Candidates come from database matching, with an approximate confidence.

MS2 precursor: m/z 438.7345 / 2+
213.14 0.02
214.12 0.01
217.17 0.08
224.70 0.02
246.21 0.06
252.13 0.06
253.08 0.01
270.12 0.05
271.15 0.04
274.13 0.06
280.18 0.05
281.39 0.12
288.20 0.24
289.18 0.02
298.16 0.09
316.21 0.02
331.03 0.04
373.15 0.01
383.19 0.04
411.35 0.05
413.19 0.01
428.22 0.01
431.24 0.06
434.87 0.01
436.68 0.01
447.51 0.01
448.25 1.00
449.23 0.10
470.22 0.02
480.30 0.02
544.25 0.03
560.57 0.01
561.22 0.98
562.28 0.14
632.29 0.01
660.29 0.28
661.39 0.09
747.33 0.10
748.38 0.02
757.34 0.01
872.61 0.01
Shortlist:
- ESVLC(+57.02)IR 99%
Modified residues: carbamidomethylation on C5; Backbone bonds with an ion: 4 of 6; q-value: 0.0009; Observed mass: 875.454 Da; Residues the ladder does not order: C5-R7
Marked peaks:
448.25 → y3
561.22 → y4
660.29 → y5
288.20 → y2 or a3
562.28 → y4+i
281.39 → y4^2
449.23 → y3+i
747.33 → y6
661.39 → y5+i
298.16 → b3-H2O
217.17 → b2
431.24 → y3-NH3
411.35 → b4-H2O
270.12 → y2-H2O
544.25 → y4-NH3
748.38 → y6+i

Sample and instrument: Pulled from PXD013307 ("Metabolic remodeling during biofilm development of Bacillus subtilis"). The biological material was derived from Bacillus subtilis subsp. subtilis NCIB 3610 = ATCC 6051 = DSM 10. The sample: strain: NCIB 3610; material: pellicle biofilm cells; time: 28 h. Enzyme: trypsin. The fragmentation method was HCD. Fragment masses are of low resolution, good to about 0.5 m/z.